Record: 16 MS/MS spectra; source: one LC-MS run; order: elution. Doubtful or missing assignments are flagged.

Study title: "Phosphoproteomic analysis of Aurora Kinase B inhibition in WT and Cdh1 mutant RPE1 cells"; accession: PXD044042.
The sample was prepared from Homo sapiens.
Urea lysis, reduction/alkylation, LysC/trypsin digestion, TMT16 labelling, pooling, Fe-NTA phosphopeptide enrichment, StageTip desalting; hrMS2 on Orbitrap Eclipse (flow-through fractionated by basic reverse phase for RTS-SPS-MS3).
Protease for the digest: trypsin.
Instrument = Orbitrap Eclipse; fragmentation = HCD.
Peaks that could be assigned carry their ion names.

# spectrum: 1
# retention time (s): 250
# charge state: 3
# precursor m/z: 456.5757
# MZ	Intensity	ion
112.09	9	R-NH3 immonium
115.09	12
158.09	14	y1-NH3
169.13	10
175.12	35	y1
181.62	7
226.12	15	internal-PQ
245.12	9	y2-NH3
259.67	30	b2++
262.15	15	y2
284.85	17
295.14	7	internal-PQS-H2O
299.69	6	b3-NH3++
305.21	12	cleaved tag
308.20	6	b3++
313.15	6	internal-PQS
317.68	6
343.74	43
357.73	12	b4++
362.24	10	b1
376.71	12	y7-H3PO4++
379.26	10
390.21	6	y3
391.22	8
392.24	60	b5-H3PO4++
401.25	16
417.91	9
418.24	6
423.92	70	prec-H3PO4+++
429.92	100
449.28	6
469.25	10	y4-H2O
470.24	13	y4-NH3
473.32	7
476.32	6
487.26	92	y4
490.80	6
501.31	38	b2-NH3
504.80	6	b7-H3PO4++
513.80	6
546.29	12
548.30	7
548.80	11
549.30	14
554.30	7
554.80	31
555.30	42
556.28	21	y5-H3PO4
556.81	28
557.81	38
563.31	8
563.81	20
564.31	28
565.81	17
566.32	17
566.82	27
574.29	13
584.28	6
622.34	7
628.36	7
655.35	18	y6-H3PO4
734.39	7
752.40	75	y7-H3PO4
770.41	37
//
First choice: [TMTpro]-GRPVS[Phospho]PQSR - 99%

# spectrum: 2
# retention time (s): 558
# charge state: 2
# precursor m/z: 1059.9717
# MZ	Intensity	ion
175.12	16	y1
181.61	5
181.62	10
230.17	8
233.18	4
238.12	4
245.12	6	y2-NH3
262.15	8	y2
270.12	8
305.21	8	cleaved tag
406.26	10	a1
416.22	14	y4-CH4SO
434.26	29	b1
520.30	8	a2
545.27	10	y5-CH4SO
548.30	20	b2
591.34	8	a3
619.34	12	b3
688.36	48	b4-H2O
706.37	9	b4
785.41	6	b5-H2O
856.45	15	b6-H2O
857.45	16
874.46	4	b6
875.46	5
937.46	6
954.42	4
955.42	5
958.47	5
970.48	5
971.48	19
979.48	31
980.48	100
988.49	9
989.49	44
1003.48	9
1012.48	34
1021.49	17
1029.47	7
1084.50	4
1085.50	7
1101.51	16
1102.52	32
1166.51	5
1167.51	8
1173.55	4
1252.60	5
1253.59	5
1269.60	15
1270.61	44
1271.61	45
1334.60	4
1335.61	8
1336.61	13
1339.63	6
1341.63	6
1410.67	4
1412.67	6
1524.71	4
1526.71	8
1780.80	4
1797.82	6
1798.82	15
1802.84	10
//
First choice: [TMTpro]-ENASPAPGT[Phospho]TAEEAM[Oxidation]SR - 35%; else [TMTpro]-ENASPAPGTT[Phospho]AEEAM[Oxidation]SR - 35%; else [TMTpro]-ENAS[Phospho]PAPGTTAEEAM[Oxidation]SR - 25%

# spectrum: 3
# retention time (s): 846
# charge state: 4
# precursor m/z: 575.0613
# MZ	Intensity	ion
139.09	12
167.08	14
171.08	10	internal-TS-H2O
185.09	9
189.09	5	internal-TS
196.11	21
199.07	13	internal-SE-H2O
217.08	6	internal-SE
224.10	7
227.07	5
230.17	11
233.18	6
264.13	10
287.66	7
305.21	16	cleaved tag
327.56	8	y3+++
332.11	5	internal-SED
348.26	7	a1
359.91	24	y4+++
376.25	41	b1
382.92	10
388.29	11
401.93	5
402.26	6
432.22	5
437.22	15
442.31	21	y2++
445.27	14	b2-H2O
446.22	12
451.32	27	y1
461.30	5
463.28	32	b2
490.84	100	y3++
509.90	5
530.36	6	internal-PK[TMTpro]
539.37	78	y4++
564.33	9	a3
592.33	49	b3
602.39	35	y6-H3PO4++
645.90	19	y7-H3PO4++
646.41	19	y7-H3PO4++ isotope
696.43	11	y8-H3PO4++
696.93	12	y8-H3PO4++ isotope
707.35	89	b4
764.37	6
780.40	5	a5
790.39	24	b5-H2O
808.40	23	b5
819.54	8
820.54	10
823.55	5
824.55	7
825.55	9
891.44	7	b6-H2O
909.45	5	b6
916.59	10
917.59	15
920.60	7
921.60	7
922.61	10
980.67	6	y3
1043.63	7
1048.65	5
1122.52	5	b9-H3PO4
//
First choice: [TMTpro]-ASEDTTSGS[Phospho]PPK[TMTpro]K[TMTpro] - 98%

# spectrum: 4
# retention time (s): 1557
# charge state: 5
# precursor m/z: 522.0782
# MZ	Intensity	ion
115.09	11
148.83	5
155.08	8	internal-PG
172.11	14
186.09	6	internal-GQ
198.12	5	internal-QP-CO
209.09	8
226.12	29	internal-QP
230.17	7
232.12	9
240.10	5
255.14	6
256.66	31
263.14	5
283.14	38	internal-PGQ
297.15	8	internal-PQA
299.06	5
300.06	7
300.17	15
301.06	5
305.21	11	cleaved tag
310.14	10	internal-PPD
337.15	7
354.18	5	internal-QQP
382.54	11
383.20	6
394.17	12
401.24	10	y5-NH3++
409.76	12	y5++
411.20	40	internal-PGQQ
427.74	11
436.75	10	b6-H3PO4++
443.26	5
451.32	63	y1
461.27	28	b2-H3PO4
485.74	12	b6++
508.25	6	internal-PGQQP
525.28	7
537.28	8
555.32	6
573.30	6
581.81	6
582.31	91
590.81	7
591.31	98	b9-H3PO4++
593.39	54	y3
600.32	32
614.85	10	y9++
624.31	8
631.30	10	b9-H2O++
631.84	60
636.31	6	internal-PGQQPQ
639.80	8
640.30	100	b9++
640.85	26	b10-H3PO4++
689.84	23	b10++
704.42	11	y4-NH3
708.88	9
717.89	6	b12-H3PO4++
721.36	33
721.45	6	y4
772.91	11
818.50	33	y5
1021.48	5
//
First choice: [TMTpro]-SS[Phospho]PSARPPDVPGQQPQAAK[TMTpro] - 70%; else [TMTpro]-S[Phospho]SPSARPPDVPGQQPQAAK[TMTpro] - 20%

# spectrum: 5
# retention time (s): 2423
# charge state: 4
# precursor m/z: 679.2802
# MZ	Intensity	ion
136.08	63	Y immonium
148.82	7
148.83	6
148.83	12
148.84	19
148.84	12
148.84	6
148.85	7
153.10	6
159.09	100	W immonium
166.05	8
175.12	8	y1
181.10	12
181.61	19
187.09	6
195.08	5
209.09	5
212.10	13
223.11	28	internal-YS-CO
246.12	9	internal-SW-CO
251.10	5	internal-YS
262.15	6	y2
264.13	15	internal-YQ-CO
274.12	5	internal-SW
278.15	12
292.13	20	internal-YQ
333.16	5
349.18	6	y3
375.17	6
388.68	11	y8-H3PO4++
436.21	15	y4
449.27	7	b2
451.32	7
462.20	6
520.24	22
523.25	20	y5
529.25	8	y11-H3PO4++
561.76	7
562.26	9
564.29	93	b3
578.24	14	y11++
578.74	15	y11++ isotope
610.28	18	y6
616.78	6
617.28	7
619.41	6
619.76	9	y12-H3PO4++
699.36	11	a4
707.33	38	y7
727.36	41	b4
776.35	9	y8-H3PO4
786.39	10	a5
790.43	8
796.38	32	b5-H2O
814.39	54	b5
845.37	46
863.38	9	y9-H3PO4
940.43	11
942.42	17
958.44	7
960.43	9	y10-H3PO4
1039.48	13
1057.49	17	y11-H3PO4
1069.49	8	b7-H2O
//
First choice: [TMTpro]-GSDYSWSYQT[Phospho]PPSS[Phospho]PSSSSSR - 55%; else [TMTpro]-GSDYSWS[Phospho]YQTPPSS[Phospho]PSSSSSR - 40%

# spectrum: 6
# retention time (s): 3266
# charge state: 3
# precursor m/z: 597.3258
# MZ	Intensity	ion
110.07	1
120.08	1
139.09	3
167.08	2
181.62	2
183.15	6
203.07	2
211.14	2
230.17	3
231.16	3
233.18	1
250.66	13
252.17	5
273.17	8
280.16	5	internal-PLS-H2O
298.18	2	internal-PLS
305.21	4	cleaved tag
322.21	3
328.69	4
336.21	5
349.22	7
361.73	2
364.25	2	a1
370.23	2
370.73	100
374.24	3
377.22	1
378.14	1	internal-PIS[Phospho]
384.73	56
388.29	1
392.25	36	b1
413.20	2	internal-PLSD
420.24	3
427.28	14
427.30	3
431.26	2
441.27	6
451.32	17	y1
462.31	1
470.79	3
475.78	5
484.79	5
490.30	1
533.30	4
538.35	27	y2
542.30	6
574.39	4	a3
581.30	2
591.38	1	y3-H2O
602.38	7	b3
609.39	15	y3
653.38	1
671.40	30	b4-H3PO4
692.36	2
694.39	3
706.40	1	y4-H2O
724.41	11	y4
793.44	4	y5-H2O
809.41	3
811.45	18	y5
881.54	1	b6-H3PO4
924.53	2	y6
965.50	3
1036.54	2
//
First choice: [TMTpro]-SPIS[Phospho]PLSDASK[TMTpro] - 99%

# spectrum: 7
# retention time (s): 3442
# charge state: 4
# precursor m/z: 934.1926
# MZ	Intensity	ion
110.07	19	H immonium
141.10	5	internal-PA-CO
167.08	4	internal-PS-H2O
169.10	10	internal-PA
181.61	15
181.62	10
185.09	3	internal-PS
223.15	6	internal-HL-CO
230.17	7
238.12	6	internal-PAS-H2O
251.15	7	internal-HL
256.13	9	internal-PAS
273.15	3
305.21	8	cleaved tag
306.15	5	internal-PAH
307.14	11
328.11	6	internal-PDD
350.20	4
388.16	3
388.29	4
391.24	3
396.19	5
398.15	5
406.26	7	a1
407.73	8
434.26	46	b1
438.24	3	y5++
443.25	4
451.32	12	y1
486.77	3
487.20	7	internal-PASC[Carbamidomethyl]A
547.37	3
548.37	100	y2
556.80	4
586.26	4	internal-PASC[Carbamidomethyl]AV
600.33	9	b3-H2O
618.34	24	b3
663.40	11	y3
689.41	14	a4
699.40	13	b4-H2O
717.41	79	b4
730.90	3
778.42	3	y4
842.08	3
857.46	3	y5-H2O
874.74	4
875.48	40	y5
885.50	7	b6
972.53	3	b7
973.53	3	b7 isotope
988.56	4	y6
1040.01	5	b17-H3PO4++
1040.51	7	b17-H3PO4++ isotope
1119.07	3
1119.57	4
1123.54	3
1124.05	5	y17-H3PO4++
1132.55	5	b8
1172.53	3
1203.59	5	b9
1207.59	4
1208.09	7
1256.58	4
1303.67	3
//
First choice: [TMTpro]-EPSVPASC[Carbamidomethyl]AVSATYERS[Phospho]PS[Phospho]PAHLPDDPK[TMTpro] - 60%; else [TMTpro]-EPSVPASC[Carbamidomethyl]AVS[Phospho]ATYERSPS[Phospho]PAHLPDDPK[TMTpro] - 5%; else [TMTpro]-EPSVPASC[Carbamidomethyl]AVSAT[Phospho]YERSPS[Phospho]PAHLPDDPK[TMTpro] - 5%; else [TMTpro]-EPSVPASC[Carbamidomethyl]AVS[Phospho]ATYERS[Phospho]PSPAHLPDDPK[TMTpro] - 5%

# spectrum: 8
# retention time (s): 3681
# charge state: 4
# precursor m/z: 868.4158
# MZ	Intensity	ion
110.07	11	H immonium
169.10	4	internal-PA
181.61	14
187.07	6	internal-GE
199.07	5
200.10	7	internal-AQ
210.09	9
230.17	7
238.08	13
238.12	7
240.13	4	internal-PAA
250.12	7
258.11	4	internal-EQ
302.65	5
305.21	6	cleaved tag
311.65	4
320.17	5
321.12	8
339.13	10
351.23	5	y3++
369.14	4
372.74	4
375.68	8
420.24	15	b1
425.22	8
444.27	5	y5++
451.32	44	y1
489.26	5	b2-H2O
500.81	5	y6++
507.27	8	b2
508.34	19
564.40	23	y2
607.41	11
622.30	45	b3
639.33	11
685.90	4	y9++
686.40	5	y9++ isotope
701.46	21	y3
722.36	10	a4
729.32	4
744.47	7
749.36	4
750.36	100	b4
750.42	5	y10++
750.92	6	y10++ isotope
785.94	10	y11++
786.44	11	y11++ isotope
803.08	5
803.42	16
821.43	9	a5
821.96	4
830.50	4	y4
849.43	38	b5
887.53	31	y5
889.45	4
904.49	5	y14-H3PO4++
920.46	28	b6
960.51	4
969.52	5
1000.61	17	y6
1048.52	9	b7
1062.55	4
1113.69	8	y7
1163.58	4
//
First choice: [TMTpro]-DSDQVAQSDGEES[Phospho]PAAEEQLLGEHIK[TMTpro] - 95%

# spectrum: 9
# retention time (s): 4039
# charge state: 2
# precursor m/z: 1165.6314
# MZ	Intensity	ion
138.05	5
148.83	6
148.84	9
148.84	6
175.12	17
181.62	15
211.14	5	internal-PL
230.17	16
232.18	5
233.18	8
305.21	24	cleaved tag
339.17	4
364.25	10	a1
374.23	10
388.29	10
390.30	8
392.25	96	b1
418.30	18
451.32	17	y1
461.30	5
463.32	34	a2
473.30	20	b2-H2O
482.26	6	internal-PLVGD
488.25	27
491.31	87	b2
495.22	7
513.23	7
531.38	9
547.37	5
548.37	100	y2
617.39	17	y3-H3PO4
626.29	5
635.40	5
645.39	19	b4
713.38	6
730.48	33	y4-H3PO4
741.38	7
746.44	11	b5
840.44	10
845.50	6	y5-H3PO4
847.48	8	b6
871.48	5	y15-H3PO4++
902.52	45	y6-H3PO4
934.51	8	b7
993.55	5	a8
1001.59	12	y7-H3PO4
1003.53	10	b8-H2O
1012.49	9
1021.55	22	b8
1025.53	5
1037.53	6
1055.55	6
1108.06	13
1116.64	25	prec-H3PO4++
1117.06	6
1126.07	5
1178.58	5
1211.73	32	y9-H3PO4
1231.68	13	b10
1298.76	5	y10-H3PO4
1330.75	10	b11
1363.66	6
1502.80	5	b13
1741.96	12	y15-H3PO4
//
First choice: [TMTpro]-SVPGTTSSPLVGDIS[Phospho]PK[TMTpro] - 99%

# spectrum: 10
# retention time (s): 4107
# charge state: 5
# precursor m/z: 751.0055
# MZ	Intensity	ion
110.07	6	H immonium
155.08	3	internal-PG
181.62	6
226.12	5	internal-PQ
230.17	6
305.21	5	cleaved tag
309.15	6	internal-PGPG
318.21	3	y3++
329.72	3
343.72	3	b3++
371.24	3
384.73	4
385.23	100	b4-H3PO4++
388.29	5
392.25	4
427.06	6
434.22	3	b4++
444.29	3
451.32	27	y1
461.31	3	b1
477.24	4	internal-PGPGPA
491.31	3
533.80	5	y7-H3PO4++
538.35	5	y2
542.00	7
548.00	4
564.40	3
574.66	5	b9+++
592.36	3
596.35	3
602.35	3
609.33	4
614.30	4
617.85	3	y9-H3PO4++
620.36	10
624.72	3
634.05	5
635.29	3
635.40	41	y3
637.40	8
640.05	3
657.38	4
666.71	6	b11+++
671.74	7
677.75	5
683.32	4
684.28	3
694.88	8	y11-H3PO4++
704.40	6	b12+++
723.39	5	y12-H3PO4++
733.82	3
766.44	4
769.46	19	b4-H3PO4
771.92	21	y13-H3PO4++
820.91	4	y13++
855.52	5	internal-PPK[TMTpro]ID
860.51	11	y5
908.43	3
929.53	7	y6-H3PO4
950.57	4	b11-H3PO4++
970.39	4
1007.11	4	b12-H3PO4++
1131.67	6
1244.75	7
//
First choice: [TMTpro]-RPQT[Phospho]PPK[TMTpro]IDYLLPGPGPAHS[Phospho]PQPSK[TMTpro] - 99%

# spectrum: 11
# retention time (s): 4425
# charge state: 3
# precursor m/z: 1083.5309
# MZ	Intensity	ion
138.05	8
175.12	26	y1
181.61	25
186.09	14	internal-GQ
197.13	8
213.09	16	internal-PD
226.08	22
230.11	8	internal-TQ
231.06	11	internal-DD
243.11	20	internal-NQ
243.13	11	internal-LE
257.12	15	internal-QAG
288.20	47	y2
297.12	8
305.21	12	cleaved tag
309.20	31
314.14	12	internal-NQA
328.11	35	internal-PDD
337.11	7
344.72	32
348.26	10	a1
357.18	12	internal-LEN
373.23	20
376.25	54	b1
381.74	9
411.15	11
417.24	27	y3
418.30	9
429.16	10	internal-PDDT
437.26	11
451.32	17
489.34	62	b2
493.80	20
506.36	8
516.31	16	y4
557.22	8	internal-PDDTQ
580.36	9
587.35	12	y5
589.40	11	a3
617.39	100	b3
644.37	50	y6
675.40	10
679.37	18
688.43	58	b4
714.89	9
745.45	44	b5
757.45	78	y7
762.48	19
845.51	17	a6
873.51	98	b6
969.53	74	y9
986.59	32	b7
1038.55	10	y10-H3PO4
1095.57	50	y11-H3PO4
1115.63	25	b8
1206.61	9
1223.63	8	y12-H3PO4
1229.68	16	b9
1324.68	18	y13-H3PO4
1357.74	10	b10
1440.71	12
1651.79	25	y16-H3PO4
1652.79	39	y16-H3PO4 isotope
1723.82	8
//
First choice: [TMTpro]-ALQAGQLENQAAPDDTQGS[Phospho]PDLGAVELR - 99%

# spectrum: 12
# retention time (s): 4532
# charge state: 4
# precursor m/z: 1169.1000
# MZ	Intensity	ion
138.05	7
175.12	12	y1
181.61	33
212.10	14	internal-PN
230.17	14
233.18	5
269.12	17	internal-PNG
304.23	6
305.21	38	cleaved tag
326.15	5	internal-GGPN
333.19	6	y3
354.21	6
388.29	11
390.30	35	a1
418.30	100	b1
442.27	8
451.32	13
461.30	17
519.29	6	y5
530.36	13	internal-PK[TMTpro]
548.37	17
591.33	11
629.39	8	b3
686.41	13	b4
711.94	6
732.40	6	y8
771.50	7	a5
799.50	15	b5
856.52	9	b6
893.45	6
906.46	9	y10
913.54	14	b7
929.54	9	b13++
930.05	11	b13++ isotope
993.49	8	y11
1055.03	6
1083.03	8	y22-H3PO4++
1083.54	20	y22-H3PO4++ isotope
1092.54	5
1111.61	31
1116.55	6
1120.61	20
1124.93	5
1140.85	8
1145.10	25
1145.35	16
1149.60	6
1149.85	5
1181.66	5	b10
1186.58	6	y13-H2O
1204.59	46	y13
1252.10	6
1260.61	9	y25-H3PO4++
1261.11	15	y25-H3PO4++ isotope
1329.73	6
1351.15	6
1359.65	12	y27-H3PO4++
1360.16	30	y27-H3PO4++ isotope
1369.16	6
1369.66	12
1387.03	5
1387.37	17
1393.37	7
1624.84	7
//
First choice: [TMTpro]-LPNGLGGPNGFPK[TMTpro]PTPEEGPPELNRQS[Phospho]PNSSSAAASVASR - 85%

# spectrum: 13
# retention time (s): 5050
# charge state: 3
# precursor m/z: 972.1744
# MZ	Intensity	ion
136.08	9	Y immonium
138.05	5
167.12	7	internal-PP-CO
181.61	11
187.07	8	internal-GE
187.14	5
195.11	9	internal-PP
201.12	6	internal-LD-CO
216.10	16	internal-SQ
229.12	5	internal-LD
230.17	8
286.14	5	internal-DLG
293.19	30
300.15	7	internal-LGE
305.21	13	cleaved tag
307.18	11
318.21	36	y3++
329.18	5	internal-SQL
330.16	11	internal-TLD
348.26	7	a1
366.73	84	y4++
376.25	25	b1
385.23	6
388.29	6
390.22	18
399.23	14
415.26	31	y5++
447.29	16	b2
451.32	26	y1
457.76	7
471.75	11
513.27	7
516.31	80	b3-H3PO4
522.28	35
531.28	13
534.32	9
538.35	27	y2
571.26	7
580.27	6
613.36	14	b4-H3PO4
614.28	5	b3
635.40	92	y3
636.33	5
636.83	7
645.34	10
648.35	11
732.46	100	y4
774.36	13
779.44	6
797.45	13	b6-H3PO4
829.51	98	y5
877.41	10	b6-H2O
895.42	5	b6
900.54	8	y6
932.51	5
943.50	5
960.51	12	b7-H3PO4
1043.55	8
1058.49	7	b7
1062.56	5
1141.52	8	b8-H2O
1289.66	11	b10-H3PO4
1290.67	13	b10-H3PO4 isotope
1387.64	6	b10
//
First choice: [TMTpro]-AAS[Phospho]PPSYTLDLGESQLAPPPSK[TMTpro] - 99%

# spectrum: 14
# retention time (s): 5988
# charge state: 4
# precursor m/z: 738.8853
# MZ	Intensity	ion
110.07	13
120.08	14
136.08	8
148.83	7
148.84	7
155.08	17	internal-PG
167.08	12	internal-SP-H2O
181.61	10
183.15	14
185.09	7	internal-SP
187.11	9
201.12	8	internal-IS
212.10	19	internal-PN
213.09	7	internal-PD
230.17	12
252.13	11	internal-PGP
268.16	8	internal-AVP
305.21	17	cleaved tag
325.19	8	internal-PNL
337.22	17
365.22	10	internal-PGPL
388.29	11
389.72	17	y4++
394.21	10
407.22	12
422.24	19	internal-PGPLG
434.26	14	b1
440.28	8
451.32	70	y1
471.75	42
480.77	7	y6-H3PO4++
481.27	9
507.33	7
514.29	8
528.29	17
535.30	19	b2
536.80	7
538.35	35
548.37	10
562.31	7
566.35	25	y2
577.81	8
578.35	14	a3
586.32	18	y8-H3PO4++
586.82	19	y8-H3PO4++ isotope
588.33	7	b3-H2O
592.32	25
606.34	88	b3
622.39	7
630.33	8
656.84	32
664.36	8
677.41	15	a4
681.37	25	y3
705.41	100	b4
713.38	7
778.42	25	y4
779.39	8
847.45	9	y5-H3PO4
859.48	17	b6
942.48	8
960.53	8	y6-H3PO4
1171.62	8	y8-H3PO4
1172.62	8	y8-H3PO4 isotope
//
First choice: [TMTpro]-ETAVPGPLGIEDISPNLS[Phospho]PDDK[TMTpro] - 99%

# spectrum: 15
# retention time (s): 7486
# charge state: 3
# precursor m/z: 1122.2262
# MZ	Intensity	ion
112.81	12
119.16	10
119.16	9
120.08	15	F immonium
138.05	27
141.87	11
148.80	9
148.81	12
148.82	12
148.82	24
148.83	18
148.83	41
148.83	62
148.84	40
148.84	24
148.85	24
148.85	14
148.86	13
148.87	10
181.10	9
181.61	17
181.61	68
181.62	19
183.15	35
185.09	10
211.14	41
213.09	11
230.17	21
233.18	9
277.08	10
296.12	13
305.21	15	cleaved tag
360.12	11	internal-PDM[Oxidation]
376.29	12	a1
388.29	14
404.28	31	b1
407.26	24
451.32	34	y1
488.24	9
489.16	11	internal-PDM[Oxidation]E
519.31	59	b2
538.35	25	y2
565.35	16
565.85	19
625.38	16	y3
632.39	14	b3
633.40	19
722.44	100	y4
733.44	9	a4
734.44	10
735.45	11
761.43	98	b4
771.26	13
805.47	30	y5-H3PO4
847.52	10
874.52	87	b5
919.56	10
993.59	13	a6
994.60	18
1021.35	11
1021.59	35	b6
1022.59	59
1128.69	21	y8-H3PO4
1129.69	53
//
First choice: [TMTpro]-VDLELFPSPDM[Oxidation]EC[Carbamidomethyl]ADVPLLT[Phospho]PSSK[TMTpro] - 98%

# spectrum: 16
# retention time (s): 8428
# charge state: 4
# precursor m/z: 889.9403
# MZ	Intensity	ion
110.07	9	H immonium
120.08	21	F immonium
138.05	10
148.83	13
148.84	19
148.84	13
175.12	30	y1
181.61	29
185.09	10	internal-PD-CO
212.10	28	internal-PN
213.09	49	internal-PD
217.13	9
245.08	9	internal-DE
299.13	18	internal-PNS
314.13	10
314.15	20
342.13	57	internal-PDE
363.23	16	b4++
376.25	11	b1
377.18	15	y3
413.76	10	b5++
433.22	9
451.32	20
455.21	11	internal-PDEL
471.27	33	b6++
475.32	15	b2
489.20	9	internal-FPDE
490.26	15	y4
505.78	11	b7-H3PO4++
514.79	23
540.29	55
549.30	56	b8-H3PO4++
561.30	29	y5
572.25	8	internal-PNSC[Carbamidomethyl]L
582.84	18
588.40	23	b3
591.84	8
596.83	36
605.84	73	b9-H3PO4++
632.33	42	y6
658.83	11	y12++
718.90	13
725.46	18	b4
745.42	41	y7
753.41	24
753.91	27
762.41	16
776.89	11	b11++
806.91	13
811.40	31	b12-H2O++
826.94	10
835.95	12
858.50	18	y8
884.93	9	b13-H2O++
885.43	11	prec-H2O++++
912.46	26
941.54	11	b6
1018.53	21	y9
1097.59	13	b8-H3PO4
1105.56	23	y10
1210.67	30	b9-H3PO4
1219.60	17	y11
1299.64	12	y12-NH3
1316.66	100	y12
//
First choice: [TMTpro]-AVLHTDS[Phospho]SLPFSFPDELPNSC[Carbamidomethyl]LLAALSDR - 65%; else [TMTpro]-AVLHTDSS[Phospho]LPFSFPDELPNSC[Carbamidomethyl]LLAALSDR - 35%